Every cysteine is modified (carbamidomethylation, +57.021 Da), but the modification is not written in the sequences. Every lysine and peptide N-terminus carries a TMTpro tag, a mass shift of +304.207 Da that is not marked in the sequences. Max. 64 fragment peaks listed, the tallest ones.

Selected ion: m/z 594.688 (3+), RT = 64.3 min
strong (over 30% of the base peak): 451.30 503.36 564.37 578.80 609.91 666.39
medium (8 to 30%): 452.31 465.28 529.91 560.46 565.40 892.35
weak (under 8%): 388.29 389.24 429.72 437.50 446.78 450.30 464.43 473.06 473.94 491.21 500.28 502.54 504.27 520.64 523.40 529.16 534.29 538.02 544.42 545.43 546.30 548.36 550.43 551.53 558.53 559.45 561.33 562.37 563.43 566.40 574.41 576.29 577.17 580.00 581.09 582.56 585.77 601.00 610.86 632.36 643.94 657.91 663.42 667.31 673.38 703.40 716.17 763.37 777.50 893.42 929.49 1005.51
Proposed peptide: VTEEEINVLK [99%]
Share of listed intensity explained: 65%
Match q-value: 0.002
Protein: Ankycorbin (RAI14, Q9P0K7)
Organism: Homo sapiens
Precursor neutral mass: 1781.042 Da
Interpreted peaks: y1 at 451.30, y2 at 564.37, y3 at 663.42, y4 at 777.50, b4 at 763.37, b5 at 892.35, b6 at 1005.51, b6++ at 503.36, b7++ at 560.46, b8++ at 609.91, b9++ at 666.39, y1 isotope at 452.31, y2 isotope at 565.40, b5 isotope at 893.42

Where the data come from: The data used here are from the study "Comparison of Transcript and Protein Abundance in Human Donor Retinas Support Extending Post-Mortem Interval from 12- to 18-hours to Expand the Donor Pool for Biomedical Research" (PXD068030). Sample origin: Homo sapiens. Experimental condition: material: retina (macular punch inferior to fovea); mixed in multiplex: post-mortem interval 12 h and 18 h, 7 donors; fraction: high pH fraction 22% acetonitrile. Proteins were digested with trypsin. Instrument: Orbitrap Eclipse; fragmentation: CID. Expect fragment mass errors of up to 0.5 m/z.